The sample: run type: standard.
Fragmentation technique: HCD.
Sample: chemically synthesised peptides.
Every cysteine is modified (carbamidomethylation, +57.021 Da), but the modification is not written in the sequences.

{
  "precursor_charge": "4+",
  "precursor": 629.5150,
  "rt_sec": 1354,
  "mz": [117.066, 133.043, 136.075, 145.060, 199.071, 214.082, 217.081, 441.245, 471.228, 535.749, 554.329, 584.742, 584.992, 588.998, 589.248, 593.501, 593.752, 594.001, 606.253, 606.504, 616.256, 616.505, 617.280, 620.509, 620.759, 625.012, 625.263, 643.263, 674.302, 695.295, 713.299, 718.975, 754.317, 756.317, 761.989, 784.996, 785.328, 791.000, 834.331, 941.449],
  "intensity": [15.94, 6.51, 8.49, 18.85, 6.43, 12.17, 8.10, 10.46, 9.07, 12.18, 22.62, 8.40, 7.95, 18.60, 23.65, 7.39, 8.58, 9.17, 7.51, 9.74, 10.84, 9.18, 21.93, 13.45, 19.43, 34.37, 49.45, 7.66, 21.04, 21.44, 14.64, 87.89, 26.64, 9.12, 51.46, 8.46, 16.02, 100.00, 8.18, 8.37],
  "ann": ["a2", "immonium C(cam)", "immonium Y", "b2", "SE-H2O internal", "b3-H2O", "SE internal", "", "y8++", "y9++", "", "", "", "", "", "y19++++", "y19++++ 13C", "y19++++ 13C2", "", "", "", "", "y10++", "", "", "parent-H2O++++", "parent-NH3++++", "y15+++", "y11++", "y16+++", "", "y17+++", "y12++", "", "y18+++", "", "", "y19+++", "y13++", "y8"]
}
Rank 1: GSSEARPYCCNYENCGKAYTK - 99%
Modified residues: only the fixed ones
Error: -2.1 ppm
Cleavages seen: 11 of 20
Precursor neutral mass: 2514.031 Da
Residues the ladder does not order: G1-S2, P7-Y8, N14-K21